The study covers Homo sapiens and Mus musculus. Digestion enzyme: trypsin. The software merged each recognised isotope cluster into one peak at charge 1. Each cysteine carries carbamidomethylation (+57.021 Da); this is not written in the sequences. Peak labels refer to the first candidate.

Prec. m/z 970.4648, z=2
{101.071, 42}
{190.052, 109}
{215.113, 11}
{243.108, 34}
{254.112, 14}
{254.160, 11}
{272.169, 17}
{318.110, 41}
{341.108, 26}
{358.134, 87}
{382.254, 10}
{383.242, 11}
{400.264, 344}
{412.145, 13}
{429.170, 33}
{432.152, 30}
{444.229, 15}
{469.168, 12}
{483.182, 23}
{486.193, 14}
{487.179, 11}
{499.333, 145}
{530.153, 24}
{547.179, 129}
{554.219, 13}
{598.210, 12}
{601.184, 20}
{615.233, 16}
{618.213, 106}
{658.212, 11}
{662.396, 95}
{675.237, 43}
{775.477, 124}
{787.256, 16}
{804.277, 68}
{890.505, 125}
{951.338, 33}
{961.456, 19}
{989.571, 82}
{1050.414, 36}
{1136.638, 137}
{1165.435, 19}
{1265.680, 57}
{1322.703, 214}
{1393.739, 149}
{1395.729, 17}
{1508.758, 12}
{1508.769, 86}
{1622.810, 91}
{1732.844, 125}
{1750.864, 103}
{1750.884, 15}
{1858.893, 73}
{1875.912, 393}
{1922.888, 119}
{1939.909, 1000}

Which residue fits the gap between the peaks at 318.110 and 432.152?
A gap of 114.042 fits asparagine (N), residue mass 114.043.

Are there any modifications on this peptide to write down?
Yes, this peptide has acetylation on the N-terminus and oxidation on M1.

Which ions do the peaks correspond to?
y(3) 400.264, y(4) 499.333, y(5) 662.396, y(6) 775.477, y(7) 890.505, y(8) 989.571, y(9) 1136.638, y(10) 1265.680, y(11) 1322.703, y(12) 1393.739, y(13) 1508.769, y(14) 1622.810, y(15) 1750.864, b(1) 190.052, b(2) 318.110, b(3) 432.152, b(4) 547.179, b(5) 618.213, b(6) 675.237, b(7) 804.277, b(8) 951.338, b(9) 1050.414, b(10) 1165.435, y(3)-H2O 382.254, y(3)-NH3 383.242, y(15)-H2O 1732.844, b(2)-CH4SO 254.112, b(4)-CH4SO 483.182, b(4)-NH3 530.153, b(5)-CH4SO 554.219, b(5)-NH3 601.184, b(6)-NH3 658.212, b(7)-NH3 787.256, prec-H2O++ 961.456, prec 1939.909, internal QN-CO 215.113, internal QN 243.108, internal PR 254.160, internal QND 358.134, internal QNDA 429.170, Q immonium 101.071

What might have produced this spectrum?
[Acetyl]-M[Oxidation]QNDAGEFVDLYVPRK
Probability: 99%

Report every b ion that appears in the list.
b1, b2, b3, b4, b5, b6, b7, b8, b9 and b10.

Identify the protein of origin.
Small ribosomal subunit protein eS21 (RPS21, P63220, Homo sapiens), residues 1 to 16 (shared; other genes: 2).